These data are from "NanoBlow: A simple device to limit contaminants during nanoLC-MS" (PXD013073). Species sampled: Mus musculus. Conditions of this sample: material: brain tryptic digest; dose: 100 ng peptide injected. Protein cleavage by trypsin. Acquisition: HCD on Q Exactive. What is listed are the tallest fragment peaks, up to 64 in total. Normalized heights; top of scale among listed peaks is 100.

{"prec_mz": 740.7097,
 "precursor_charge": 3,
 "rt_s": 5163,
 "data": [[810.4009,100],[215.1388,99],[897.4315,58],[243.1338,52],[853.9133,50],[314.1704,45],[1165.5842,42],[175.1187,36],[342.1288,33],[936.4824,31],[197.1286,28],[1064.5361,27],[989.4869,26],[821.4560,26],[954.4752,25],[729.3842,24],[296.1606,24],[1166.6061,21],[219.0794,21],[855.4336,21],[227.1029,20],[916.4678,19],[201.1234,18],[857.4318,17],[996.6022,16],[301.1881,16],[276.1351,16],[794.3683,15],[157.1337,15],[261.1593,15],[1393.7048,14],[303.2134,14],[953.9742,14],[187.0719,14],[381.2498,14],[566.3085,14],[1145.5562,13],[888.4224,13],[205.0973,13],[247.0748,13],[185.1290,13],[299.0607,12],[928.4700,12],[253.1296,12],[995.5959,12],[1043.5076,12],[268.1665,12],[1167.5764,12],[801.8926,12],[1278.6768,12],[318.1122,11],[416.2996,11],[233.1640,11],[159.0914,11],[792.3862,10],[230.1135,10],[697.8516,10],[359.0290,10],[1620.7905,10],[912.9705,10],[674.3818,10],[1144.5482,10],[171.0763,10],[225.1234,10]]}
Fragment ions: 810.4009 = y13 2+; 215.1388 = a2; 897.4315 = y15 2+; 243.1338 = b2; 853.9133 = y14 2+; 314.1704 = b3; 1165.5842 = y9; 175.1187 = y1; 342.1288 = PED internal; 936.4824 = y7; 1064.5361 = y8; 989.4869 = y17 2+; 821.4560 = y6; 954.4752 = y16 2+ 13C; 296.1606 = b3-H2O; 227.1029 = PE internal; 201.1234 = LS internal; 157.1337 = LA-CO internal; 1393.7048 = y11; 303.2134 = y2; 953.9742 = y16 2+; 888.4224 = y15-H2O 2+; 185.1290 = LA internal; 801.8926 = y13-NH3 2+; 1278.6768 = y10; 416.2996 = y3; 230.1135 = TQ internal; 674.3818 = y5; 225.1234 = b2-H2O
Candidate sequences:
1. ELALSSPEDLTQDFEELKR, confident
Molecular formula: C96H154N24O36
Precursor mass error: +5.2 ppm
Matched intensity: 63%
Protein match: Microtubule-associated protein 1A (Map1a, Q9QYR6)
Protein's organism: Mus musculus
Order not shown by the fragments: E1-L2, P7-E8
Probably mixed in: DMGEMVTQGQTDAQYMFLR, 3+, precursor 740.99. Ions: 247.0748 = b2; 566.3085 = y4; 857.4318 = y6; 928.4700 = y7; 1144.5482 = y9